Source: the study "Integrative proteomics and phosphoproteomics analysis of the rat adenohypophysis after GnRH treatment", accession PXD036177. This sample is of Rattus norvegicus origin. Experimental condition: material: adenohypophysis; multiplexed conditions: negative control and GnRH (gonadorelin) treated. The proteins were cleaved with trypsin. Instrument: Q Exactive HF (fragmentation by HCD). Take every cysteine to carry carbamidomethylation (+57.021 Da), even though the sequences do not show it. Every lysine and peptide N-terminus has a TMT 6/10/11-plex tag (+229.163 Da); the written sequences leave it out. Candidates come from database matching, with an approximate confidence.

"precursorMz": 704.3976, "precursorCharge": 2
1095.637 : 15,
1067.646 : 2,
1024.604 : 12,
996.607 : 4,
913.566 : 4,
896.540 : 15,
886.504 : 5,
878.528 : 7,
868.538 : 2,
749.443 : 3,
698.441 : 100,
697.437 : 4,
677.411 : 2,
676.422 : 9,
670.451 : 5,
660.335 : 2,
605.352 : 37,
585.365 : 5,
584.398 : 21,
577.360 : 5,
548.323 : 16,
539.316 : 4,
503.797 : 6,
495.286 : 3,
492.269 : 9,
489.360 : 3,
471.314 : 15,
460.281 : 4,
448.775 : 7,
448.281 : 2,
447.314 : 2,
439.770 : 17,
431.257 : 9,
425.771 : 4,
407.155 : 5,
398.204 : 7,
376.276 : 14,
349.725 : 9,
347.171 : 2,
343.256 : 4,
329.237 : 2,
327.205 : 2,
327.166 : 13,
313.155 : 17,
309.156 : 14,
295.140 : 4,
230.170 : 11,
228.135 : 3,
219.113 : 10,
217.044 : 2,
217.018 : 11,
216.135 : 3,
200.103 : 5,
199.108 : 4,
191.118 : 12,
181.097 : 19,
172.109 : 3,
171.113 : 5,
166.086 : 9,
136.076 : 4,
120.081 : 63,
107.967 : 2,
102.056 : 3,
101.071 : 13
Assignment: LQLNPTQAFF (99%)
Modified residues: only the fixed ones
Formula: C64[13C]4H103N14[15N]O17
Error: +3.2 ppm
Explained intensity: 64%
Cleavages seen: 8 of 9
Source protein: Microtubule-associated protein 1 light chain 3 alpha (Map1lc3a, Q6XVN8)
Position in protein: 71-80
Protein's organism: Rattus norvegicus
Peptide ends: one end was not made by the enzyme
Peaks accounted for: immonium Q (101.071), immonium F (120.081), y1 (166.086), internal PT-CO (171.113), internal QA-CO (172.109), internal PT-H2O (181.097), internal AF-CO (191.118), internal PT (199.108), internal QA (200.103), internal AF (219.113), internal LN (228.135), whole tag (230.170), internal PTQ-H2O (309.156), y2 (313.155), internal PTQ (327.166), b1 (343.256), internal QAF (347.171), internal PTQA (398.204), b2 (471.314), b3 (584.398), b4 (698.441), b6-H2O (878.528), b6 (896.540), a7 (996.607), b7 (1024.604), a8 (1067.646), b8 (1095.637)